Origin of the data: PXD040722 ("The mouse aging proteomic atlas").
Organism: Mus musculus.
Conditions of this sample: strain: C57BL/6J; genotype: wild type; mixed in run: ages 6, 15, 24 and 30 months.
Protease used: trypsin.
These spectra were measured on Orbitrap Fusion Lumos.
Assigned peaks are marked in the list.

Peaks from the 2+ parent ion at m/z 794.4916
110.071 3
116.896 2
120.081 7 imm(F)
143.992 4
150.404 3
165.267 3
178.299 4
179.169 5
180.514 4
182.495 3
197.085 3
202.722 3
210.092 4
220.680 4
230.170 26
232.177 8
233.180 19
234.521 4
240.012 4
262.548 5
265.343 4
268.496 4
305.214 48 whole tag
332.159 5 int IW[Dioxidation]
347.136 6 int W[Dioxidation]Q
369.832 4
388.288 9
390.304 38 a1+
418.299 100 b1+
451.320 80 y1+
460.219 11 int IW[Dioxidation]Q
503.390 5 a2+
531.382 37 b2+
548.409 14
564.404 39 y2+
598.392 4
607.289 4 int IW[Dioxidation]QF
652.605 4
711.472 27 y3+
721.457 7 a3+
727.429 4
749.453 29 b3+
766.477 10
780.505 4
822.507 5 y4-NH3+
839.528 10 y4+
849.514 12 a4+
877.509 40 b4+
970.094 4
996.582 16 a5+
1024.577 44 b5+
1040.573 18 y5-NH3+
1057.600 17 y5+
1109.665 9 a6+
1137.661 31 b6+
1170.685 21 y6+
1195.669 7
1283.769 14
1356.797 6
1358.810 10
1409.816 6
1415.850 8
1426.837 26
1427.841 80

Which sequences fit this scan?
[TMTpro]-IIW[Dioxidation]QFIK[TMTpro] (90%)

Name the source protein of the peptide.
Isocitrate dehydrogenase [NADP], mitochondrial (Idh2, P54071), residues 61 to 67; it is shared, with other genes numbering 1.

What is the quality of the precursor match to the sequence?
From the calculated m/z, 794.4913, an error of +0.3 ppm follows.

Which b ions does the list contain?
b1, b2, b3, b4, b5 and b6.

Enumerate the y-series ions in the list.
y1, y2, y3, y4, y5 and y6.